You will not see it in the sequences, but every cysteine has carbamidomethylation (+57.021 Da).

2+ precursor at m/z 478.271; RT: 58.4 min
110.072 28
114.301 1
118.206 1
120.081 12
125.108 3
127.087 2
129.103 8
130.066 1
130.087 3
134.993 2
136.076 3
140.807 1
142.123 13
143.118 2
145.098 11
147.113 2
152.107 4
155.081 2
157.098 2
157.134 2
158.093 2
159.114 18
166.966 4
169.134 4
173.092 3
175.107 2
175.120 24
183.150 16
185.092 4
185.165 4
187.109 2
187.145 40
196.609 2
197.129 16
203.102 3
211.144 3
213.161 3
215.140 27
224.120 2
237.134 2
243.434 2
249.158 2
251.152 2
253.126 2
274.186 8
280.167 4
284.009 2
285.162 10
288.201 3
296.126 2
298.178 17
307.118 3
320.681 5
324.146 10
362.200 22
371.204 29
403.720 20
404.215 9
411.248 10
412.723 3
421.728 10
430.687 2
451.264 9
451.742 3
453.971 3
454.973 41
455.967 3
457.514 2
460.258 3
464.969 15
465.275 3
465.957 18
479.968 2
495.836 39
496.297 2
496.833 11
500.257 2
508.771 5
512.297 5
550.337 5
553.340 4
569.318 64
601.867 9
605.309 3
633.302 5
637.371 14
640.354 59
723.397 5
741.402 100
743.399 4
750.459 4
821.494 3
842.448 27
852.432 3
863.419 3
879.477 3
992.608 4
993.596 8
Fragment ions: y1 (175.120), y2 (274.186), y3 (411.248), y4 (512.297), y5 (569.318), y5++ (285.162), y6 (640.354), y6++ (320.681), y7 (741.402), y7++ (371.204), y8 (842.448), y8++ (421.728), b2 (215.140), y1-NH3 (158.093), y7-H2O (723.397), y7-H2O++ (362.200), y8-H2O++ (412.723), b2-H2O (197.129), b3-H2O (298.178), a2 (187.145), int TA-CO (145.098), int TA-H2O (155.081), int TA (173.092), int TT-CO (175.107), int TT-H2O (185.092), int TT (203.102), int HV (237.134), imm H (110.072)
Likeliest peptide: LTTAGTHVR (99%)
Elemental formula: C40H70N14O13
Theoretical neutral mass: 954.5247 Da
Matched intensity: 56%
Bonds covered: 8 of 8
Measured neutral mass: 954.527 Da

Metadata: Sampled organism(s): Homo sapiens. The method of fragmentation was HCD.